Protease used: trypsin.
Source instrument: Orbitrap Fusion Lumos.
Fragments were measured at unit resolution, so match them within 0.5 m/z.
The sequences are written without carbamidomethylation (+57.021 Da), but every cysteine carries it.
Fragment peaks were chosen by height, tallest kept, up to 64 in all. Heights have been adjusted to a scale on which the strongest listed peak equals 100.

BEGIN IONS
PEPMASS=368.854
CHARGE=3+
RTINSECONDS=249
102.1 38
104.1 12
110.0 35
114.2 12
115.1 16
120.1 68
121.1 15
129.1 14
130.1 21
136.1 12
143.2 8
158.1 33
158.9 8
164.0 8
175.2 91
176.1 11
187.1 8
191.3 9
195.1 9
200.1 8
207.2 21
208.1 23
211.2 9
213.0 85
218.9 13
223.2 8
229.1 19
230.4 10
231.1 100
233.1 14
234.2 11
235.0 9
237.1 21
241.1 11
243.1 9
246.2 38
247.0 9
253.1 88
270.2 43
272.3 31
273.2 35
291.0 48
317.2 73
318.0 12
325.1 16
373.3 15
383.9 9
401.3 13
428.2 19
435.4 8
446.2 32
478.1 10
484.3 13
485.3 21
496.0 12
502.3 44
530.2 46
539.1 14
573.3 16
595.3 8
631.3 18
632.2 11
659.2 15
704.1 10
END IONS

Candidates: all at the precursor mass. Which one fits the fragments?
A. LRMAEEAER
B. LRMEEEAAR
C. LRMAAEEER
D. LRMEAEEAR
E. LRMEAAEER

B fits best.

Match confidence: very high, 99%
Matched peaks: 175.2 = y1+, 246.2 = y2+, 317.2 = y3+, 446.2 = y4+, 270.2 = b2+, 401.3 = b3+, 530.2 = b4+, 229.1 = y2-NH3+, 104.1 = imm. M